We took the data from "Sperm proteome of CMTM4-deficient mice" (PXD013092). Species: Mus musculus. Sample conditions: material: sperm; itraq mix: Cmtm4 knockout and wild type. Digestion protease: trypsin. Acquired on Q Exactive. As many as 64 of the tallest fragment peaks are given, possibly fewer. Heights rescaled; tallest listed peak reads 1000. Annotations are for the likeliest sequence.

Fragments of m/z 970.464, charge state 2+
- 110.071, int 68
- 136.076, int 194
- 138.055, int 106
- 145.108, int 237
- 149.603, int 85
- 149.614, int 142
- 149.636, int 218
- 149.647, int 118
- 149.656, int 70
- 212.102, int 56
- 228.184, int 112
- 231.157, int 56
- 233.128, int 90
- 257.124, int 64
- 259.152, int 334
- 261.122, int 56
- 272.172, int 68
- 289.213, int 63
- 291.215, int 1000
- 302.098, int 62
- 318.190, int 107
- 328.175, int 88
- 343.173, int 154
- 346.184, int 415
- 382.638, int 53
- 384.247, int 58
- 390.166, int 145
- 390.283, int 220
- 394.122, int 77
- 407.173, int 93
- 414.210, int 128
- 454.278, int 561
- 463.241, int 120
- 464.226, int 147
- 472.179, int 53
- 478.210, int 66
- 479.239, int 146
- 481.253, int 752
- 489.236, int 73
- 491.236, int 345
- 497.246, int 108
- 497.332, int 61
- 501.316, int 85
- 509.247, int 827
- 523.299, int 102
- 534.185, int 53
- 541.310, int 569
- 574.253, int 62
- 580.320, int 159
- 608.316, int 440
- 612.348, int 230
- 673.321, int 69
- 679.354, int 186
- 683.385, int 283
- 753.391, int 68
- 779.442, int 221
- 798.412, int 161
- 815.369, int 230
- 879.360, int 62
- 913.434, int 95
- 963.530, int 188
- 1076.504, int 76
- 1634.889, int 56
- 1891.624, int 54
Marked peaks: 136.076 is immonium Y, 145.108 is intact tag, 231.157 is a1+, 257.124 is AGQ internal, 259.152 is b1+, 291.215 is y1+, 302.098 is DDA internal, 318.190 is a2+, 328.175 is b2-H2O+, 346.184 is b2+, 394.122 is YDD internal, 454.278 is y2+, 481.253 is a3+, 491.236 is b3-H2O+, 509.247 is b3+, 523.299 is y3-H2O+, 541.310 is y3+, 580.320 is a4+, 608.316 is b4+, 612.348 is y4+, 679.354 is b5+, 683.385 is y5+, 798.412 is y6+, 913.434 is y7+, 1076.504 is y8+
Ranked matches:
  [iTRAQ4plex]-NSYVAGQYDDAASYK[iTRAQ4plex] (confidence 0.99)
Mods: an iTRAQ 4-plex tag on the N-terminus and an iTRAQ 4-plex tag on K15
Molecular formula: C80[13C]6H126N20[15N]2O29
Intensity explained: 65%
Observed mass: 1938.913 Da
Order taken from the database: G6-Q7